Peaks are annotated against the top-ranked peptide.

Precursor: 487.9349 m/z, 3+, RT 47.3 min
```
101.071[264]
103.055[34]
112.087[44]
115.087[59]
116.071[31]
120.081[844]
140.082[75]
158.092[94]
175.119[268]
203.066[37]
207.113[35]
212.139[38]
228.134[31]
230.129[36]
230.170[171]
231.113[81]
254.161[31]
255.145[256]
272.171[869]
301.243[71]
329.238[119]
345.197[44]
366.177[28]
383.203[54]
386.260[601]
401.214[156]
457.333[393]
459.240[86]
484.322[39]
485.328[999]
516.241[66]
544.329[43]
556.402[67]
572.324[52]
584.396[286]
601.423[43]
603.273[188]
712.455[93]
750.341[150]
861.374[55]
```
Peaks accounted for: [(485.328, "b3"), (272.171, "y2"), (120.081, "immonium F"), (386.260, "b2"), (457.333, "a3"), (584.396, "b4"), (175.119, "y1"), (101.071, "immonium Q"), (255.145, "y2-NH3"), (603.273, "y5"), (230.170, "whole tag"), (401.214, "y3"), (750.341, "y6"), (329.238, "b1"), (158.092, "y1-NH3"), (712.455, "b5"), (301.243, "a1"), (556.402, "a4"), (516.241, "y4"), (861.374, "y7-NH3"), (383.203, "y3-H2O"), (112.087, "immonium R-NH3"), (203.066, "internal-SD"), (254.161, "y2-H2O"), (228.134, "internal-VQ")]
ID: (tmt)-VGVVQFSDEPR (confidence 99%)
Monoisotopic mass: 1460.7826 Da; Error: +0.2 ppm; Cleavages seen: 10 of 10; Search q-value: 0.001; Measured neutral mass: 1460.783 Da; Order not shown by the fragments: none

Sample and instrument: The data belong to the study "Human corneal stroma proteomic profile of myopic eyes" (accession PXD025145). The sample analysed here came from Homo sapiens. Protease: trypsin. Fragment spectra were generated by HCD and measured on Q Exactive.